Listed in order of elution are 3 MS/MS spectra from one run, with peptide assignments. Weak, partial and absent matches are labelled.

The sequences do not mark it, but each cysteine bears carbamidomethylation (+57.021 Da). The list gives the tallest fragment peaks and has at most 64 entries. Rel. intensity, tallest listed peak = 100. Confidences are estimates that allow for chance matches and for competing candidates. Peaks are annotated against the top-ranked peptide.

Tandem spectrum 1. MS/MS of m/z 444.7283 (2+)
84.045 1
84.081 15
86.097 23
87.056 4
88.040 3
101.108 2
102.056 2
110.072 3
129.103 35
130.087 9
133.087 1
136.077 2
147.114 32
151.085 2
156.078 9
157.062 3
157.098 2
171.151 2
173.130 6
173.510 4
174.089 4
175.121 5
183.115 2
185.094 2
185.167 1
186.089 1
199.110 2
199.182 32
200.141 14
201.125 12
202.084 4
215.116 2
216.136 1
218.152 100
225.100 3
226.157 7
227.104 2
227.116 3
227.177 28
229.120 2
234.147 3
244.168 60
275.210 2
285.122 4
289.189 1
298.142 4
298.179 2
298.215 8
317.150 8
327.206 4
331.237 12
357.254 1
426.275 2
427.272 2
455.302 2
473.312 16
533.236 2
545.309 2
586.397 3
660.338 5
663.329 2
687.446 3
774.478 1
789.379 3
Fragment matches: immonium E-H2O at 84.045; immonium K-NH3 at 84.081; immonium N at 87.056; immonium D at 88.040; immonium K at 101.108; immonium E at 102.056; y1-H2O at 129.103; y1-NH3 at 130.087; y1 at 147.114; y2-H2O at 200.141; a2 at 201.125; y2 at 218.152; b2 at 229.120; y3 at 289.189; y6 at 545.309; y7 at 660.338; y8 at 789.379
Best hit: VEDANAAAK
ID confidence: 99%
Alternative assignments: -
Theoretical neutral mass: 887.4349 Da
Precursor neutral mass: 887.442 Da
Peptide ends: one end was not made by the enzyme

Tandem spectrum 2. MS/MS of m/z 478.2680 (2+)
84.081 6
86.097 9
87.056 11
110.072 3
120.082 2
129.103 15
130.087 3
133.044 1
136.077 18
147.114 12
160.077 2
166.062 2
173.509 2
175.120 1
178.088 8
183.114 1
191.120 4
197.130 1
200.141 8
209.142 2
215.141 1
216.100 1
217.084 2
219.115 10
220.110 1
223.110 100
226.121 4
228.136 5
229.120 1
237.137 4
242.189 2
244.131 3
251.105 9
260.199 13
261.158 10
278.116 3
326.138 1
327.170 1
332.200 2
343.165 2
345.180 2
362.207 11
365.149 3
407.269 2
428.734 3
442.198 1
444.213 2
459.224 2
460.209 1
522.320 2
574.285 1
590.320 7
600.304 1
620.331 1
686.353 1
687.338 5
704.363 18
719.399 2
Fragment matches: immonium K-NH3 at 84.081; immonium L/I at 86.097; immonium H at 110.072; y1-H2O at 129.103; y1-NH3 at 130.087; y1 at 147.114; a2 at 209.142; b2 at 237.137; y8²⁺ at 428.734; y6 at 620.331; y7 at 719.399
Best hit: VHVTDLSGK
ID confidence: 65%
Alternative assignments: -
Precursor neutral mass: 954.521 Da

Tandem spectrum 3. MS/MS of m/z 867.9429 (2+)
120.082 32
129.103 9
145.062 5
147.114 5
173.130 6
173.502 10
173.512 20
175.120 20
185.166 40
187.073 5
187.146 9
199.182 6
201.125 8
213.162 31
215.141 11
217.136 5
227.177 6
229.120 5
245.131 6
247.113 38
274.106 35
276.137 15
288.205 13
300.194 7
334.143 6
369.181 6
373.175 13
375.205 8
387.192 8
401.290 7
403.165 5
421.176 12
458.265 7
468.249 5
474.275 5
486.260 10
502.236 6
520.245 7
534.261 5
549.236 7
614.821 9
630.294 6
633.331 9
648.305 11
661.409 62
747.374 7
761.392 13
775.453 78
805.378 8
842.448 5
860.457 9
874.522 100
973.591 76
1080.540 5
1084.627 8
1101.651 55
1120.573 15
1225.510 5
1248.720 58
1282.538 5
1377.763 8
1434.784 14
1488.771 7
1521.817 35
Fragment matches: -
Best hit: unknown
Precursor neutral mass: 1733.871 Da

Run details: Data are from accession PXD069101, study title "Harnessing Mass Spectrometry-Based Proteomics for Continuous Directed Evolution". Sample origin: Saccharomyces cerevisiae. Yeast OrthoRep populations carrying the Arabidopsis methionine synthases AtMS1 or AtMS2 were continuously evolved under rising selenomethionine in methionine-free medium. Label-free untargeted proteomics compared evolved with unevolved (starter) populations of each enzyme to assess target enzyme abundance and host methionine metabolic adaptation. Recorded for this sample: method: nano C18 LC, Orbitrap Fusion DDA, label-free. The proteins were cleaved with trypsin. Fragmentation was carried out by HCD.